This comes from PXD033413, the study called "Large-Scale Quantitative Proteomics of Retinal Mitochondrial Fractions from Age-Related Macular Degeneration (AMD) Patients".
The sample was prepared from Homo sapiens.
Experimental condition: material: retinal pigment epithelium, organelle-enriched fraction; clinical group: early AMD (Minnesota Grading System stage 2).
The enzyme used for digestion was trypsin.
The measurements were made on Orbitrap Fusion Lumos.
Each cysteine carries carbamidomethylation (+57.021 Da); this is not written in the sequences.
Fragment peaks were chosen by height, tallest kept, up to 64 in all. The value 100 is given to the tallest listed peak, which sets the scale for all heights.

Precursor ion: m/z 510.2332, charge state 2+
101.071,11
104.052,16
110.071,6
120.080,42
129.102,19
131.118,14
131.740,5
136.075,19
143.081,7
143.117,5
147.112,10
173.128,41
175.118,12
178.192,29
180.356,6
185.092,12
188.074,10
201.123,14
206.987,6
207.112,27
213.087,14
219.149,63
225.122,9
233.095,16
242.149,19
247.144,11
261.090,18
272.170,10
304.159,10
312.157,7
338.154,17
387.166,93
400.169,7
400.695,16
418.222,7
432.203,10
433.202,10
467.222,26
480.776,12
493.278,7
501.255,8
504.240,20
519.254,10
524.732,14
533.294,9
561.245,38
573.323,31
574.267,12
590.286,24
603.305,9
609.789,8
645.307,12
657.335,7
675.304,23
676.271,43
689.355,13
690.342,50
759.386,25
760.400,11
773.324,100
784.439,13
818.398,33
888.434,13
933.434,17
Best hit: FVPDECPR [firm]
Modifications: only the fixed ones
Molecular formula: C44H66N12O14S
Intensity explained: 35%
Backbone bonds with an ion: 6 of 7
Source protein: Peptidyl-prolyl cis-trans isomerase FKBP9 (FKBP9, O95302)
Taxon: Homo sapiens
Neutral mass: 1018.452 Da
Order not shown by the fragments: F1-V2
Annotated peaks: imm F 120.080, y1+ 175.118, a2+ 219.149, b2+ 247.144, y2+ 272.170, int(VPD) 312.157, y6++ 387.166, y3+ 432.203, y4+ 561.245, y5+ 676.271, y6+ 773.324
Likely interfering peptide: SLQSVAEER, charge 2, m/z 509.76; its peaks: b2+ 201.123, y2+ 304.159, y3+ 433.202, y4+ 504.240, y5+ 603.305, y6+ 690.342, y7+ 818.398